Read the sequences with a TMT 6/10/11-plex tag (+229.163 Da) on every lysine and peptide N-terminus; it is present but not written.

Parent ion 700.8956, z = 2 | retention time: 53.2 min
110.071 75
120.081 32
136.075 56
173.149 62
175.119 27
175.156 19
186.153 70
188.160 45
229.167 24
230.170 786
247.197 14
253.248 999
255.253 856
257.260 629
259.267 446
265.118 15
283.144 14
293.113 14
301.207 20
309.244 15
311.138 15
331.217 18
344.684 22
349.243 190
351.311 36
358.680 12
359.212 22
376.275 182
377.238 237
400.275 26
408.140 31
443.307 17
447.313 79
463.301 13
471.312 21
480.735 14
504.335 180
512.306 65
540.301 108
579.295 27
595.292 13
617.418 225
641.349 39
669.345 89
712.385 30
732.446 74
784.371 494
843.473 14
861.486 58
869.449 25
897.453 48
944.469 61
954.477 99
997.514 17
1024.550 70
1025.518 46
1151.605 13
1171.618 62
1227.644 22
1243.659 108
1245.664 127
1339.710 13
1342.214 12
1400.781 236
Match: FYEDLGAK
Estimated confidence: near certain, 99%
Modified residues: only the fixed ones
Chemical formula: C60[13C]8H103N11[15N]2O18
Calculated monoisotopic mass: 1399.7753 Da
Precursor mass error: +1.0 ppm
Intensity explained: 46%
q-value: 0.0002
From protein: N-acetyltransferase domain-containing protein (KIW84_062917, A0A9D4W7K5)
Taxon: Pisum sativum
Residues the ladder does not order: none
What each peak is: 120.081 is imm F, 136.075 is imm Y, 230.170 is intact tag, 349.243 is a1, 376.275 is y1, 377.238 is b1, 408.140 is int(YED), 447.313 is y2, 504.335 is y3, 512.306 is a2, 540.301 is b2, 617.418 is y4, 641.349 is a3, 669.345 is b3, 732.446 is y5, 784.371 is b4, 843.473 is y6-H2O, 861.486 is y6, 897.453 is b5, 954.477 is b6, 997.514 is a7, 1024.550 is y7, 1025.518 is b7, 1400.781 is precursor

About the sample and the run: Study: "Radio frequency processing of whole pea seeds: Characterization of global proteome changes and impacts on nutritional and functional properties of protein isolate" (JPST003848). The sample under study is from Lathyrus oleraceus subsp. oleraceus. Digestion protease: trypsin. Mass spectrometer: Q Exactive.